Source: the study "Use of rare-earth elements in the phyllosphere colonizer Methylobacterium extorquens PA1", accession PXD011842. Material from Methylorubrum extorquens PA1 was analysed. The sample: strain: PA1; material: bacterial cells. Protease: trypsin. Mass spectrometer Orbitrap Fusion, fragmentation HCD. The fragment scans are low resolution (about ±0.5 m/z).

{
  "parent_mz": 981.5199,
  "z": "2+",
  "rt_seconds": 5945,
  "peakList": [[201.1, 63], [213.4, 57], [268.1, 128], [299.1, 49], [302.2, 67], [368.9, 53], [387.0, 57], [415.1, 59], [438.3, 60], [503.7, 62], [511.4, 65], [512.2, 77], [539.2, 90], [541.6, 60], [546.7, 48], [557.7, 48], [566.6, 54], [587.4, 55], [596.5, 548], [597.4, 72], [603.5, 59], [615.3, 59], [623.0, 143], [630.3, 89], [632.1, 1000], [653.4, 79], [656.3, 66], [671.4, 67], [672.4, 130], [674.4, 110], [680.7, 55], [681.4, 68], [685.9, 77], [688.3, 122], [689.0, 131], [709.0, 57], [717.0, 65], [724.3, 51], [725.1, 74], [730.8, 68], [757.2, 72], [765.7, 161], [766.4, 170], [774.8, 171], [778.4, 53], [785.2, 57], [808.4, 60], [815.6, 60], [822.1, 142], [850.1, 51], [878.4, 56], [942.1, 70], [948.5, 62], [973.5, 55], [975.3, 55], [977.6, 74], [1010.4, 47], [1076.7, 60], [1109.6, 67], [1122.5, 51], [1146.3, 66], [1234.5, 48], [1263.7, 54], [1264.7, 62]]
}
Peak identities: y3 +IGL (302.2), y4 +L (415.1), y6 +AT (587.4), b4 (299.1), b11 (948.5), b13 +GA (1076.7), b13²⁺ (539.2), b14²⁺ +D (596.5), b15²⁺ +A (632.1), b16²⁺ +I (688.3), b18²⁺ +AT (774.8), b15-H2O²⁺ (623.0), b18-H2O²⁺ (765.7), b19-H2O²⁺ (822.1), a8 (681.4), a9 (778.4)
Interpretation: AVAGGEHSPAAGADAIATLIGL
Conf.: probable
Other possibilities: n/a
Mods: none
Elemental formula: C85H140N24O29
Calculated mass: 1961.0218 Da
Precursor mass error: +1.8 ppm
Explained intensity: 46%
Cleavages seen: 8 of 21
Protein match: GTPase/ATPase (meaB, Q8RPA0)
Measured neutral mass: 1961.025 Da
Residues whose order the peaks leave open: A1-G4, G5-A11, G12-A13, A17-T18, I20-L22